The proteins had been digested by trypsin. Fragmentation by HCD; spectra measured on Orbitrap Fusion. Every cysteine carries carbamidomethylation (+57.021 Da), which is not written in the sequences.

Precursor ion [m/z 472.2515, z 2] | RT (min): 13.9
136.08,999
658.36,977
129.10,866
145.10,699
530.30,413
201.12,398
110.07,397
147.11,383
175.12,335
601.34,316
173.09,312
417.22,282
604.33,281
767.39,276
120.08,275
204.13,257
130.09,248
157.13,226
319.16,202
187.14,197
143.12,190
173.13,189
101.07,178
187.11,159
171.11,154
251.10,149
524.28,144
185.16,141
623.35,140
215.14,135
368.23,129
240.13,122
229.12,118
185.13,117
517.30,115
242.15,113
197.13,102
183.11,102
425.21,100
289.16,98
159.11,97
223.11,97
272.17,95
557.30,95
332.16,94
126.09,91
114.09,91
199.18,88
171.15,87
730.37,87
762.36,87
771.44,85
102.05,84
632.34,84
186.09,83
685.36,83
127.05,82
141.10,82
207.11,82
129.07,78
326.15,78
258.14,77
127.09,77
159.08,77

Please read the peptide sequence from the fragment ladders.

With a charge of 2+, the precursor at m/z 472.2515 amounts to 942.488 Da as a neutral molecule.

y ladder from the C-terminus, baseline water + proton = 19.018:
y1 175.12: +156.10 = R
y2 289.16: +114.04 = N
y3 417.22: +128.06 = Q
y4 530.30: +113.08 = L/I
y5 601.34: +71.04 = A
y6 658.36: +57.02 = G
y7 771.44: +113.08 = L/I
Beyond the last y ion, up to the whole peptide (MH+): 172.06 = possibly D + G (order not shown)

So far the sequence reads [172.06]LGALQNR, with masses in place of the unread parts. Mass does not tell L from I, so L stands for either.

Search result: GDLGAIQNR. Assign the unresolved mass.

Gap 172.06 -> GD (172.048)
The whole peptide comes to 942.488 Da, against 942.488 measured.

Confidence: 0.99
Fragment annotation:
Q immonium: 101.07
y1: 175.12
a3: 258.14
y2: 289.16
y3: 417.22
y4: 530.30
y5: 601.34
y6: 658.36
y7: 771.44